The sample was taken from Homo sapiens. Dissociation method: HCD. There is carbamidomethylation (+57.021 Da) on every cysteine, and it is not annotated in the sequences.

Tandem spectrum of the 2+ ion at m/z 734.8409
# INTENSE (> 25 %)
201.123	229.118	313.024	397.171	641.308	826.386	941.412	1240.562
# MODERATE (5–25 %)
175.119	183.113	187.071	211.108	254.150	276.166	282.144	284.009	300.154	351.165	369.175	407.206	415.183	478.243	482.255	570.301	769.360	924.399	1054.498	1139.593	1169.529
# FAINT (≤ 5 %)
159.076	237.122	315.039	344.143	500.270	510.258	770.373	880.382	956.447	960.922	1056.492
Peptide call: Q(deam)VADIDGQYAMTR
How sure: secure
Other possibilities: none close
Theoretical neutral mass: 1467.6664 Da
Matched intensity: 79%
Protein match: Catenin beta-1 (CTNNB1, P35222)
Position in protein: 78-90
Taxon: Homo sapiens
Precursor neutral mass: 1467.667 Da
Residues whose order the peaks leave open: Q1-V2
Fragment ions: 159.076 int AD-CO | 175.119 y1 | 187.071 int AD | 201.123 a2 | 211.108 b2-H2O | 229.118 b2 | 276.166 y2 | 282.144 b3-H2O | 300.154 b3 | 344.143 int DID | 397.171 b4-H2O | 407.206 y3 | 415.183 b4 | 478.243 y4 | 510.258 b5-H2O | 641.308 y5 | 769.360 y6 | 826.386 y7 | 941.412 y8 | 1054.498 y9 | 1169.529 y10 | 1240.562 y11